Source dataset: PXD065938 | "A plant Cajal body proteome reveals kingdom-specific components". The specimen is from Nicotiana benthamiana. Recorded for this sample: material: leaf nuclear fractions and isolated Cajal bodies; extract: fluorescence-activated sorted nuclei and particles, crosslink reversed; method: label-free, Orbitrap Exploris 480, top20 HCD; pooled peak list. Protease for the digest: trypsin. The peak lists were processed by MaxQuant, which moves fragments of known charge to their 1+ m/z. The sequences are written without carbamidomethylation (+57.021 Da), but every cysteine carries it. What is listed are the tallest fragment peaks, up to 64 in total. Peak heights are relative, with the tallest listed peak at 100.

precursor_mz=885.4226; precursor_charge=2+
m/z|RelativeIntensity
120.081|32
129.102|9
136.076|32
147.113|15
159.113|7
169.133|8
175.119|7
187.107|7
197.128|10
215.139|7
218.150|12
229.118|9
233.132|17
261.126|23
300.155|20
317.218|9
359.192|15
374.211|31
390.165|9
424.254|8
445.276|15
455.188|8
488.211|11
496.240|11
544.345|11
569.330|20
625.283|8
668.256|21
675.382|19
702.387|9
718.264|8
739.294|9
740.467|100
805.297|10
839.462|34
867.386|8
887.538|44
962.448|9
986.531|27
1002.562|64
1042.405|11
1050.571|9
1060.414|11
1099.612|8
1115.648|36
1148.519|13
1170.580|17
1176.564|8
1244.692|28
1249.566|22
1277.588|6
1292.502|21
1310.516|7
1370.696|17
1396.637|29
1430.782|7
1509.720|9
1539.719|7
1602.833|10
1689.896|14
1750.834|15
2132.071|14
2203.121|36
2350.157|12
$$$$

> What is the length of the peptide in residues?
The peptide is 15 residues long.

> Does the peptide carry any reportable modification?
Yes, the following: oxidation on M1.

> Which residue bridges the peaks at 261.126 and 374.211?
The residue mass of leucine or isoleucine (L/I) is 113.084, which matches the gap of 113.085.

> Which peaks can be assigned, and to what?
| m/z | ion |
|---|---|
| 147.113 | y1 +K |
| 675.382 | y6 |
| 1148.519 | y10 |
| 1249.566 | y11 +T |
| 625.283 | y11^2+ |
| 1509.720 | y13 +LF |
| 261.126 | b2 +M[Oxidation]L |
| 374.211 | b3 +L |
| 129.102 | y1-18 |
| 197.128 | b2-64 |
| 233.132 | a2 |
| 120.081 | Imm-F |

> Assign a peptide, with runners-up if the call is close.
1. M[Oxidation]LLFTNEDDPFGNLK: 0.98

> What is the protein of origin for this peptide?
ATP-dependent DNA helicase 2 subunit KU70 (LOC104228040, A0A1U7WVM0, Nicotiana sylvestris), residues 172 to 186; number of other genes with the same peptide: 3.

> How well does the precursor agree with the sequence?
By calculation the m/z is 885.4244, which means an error of -2.0 ppm.

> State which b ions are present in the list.
b2 and b3.

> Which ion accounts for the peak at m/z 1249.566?
You are looking at y11 at m/z 1249.566, which corresponds to the last 11 residues (TNEDDPFGNLK), charge 1+.